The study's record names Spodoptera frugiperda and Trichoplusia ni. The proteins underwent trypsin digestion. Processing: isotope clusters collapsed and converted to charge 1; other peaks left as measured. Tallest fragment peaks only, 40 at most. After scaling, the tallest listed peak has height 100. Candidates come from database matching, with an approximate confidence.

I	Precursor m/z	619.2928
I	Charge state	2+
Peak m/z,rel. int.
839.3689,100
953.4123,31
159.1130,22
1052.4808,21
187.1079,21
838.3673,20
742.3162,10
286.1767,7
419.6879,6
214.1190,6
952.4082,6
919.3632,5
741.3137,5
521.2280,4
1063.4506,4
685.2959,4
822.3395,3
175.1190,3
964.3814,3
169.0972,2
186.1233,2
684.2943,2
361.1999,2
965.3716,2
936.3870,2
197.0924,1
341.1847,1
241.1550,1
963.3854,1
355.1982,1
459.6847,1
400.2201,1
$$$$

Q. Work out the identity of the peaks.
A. 175.1190 [y1 +R] | 361.1999 [y2 +W] | 521.2280 [y3 +C[+57.0215]] | 684.2943 [y4 +Y] | 741.3137 [y5 +G] | 838.3673 [y6 +P] | 419.6879 [y6^2] | 952.4082 [y7 +N] | 187.1079 [b2 +SV] | 286.1767 [b3 +V] | 400.2201 [b4 +N] | 169.0972 [b2-H2O] | 159.1130 [a2]

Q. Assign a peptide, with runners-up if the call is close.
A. SVVNPGYC[+57.0215]WR, 99%

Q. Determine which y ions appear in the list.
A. y1, y2, y3, y4, y5, y6 and y7.

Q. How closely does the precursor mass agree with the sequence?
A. Calculated m/z 619.2928 implies an error of +0.1 ppm.

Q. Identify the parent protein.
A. Carbonic anhydrase (LOC118270569, A0A9R0DWT6, Spodoptera frugiperda), residues 59 to 68 (not unique: other genes encoding it, 2).

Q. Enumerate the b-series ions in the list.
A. b2, b3 and b4.